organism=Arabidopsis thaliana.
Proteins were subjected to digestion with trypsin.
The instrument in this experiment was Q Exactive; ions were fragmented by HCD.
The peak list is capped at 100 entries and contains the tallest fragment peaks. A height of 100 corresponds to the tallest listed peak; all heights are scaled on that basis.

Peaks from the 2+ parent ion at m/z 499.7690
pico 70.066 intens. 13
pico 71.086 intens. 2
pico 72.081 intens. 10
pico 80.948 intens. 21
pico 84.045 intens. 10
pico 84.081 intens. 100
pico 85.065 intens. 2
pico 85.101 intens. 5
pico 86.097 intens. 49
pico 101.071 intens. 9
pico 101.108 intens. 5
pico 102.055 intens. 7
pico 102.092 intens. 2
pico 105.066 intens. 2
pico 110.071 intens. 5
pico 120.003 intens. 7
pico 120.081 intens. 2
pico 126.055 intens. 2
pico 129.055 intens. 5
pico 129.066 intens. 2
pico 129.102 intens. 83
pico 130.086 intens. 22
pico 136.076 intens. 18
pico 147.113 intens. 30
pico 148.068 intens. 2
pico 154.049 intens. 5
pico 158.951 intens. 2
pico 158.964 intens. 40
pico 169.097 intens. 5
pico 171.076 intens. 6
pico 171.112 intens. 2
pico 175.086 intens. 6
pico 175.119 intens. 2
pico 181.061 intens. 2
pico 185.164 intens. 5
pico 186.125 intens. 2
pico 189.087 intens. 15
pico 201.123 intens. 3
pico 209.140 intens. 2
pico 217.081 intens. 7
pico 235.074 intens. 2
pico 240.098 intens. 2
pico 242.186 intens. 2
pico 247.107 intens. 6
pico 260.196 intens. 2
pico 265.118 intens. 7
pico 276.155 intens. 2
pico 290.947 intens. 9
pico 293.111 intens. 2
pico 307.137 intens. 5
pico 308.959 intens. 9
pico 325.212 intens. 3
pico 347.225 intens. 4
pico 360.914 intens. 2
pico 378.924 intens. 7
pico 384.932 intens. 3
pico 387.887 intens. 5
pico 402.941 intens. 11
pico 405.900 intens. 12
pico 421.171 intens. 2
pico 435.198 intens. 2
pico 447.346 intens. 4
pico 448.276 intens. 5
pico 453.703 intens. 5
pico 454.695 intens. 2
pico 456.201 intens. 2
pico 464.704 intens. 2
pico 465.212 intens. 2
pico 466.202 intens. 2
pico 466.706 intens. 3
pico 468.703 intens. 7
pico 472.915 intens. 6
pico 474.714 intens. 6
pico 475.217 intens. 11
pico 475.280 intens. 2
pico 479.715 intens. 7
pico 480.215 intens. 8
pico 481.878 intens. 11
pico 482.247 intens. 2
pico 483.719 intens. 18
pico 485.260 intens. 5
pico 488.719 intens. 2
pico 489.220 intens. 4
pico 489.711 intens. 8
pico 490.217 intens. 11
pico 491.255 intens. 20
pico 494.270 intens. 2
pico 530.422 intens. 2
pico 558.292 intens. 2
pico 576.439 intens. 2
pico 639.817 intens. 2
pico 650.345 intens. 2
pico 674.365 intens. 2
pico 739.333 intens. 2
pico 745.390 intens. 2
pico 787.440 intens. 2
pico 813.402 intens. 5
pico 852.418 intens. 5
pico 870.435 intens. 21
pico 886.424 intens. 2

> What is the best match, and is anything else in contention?
KGYW[+15.9949]TSLK
Posterior probability: 90%

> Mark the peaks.
84.081  imm K-NH3
129.102  y1-H2O
86.097  imm L/I
147.113  y1
130.086  y1-NH3
870.435  y7
491.255  precursor-NH3++
136.076  imm Y
101.108  a1
813.402  y6
852.418  b7
448.276  y4
169.097  b2-NH3
347.225  y3
260.196  y2
650.345  y5
186.125  b2
242.186  y2-H2O
739.333  b6

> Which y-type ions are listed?
y1, y2, y3, y4, y5, y6 and y7.

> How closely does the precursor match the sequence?
Theory gives m/z 499.7689; the error is then +0.2 ppm.

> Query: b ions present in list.
b2, b6 and b7.

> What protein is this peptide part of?
Large ribosomal subunit protein bL32c (rpl32, P61847), residues 23 to 30.